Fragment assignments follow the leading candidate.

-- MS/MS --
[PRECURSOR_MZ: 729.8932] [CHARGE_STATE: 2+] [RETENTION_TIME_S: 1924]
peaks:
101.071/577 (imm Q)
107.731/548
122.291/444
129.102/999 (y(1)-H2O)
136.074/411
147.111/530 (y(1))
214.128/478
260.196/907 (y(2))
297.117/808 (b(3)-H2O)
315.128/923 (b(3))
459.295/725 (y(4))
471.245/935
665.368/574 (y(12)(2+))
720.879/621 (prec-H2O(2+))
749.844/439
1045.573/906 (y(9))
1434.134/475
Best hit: EGQVSKELEAQLK (99%)
Elemental formula: C62H107N17O23; Theoretical neutral mass: 1457.7726 Da; Mass error: -0.5 ppm; Explained intensity: 67%; Backbone bonds with an ion: 6 of 12; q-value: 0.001; Protein: ATP synthase subunit alpha (ASPBRDRAFT_43049, A0A1L9UJ47); Protein positions: 443-455; Taxon: Aspergillus brasiliensis; Observed mass: 1457.772 Da; Order taken from the database: G2-Q3, S5-E9, A10-Q11

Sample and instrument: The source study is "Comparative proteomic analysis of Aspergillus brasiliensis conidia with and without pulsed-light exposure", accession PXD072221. Sample source (organism): Aspergillus brasiliensis CBS 101740. Sample details: strain: CBS 101740; material: conidia; treatment: pulsed light; dose: 1.24 J/cm2. Proteins were cut into peptides with trypsin. For these measurements the instrument was Q Exactive HF.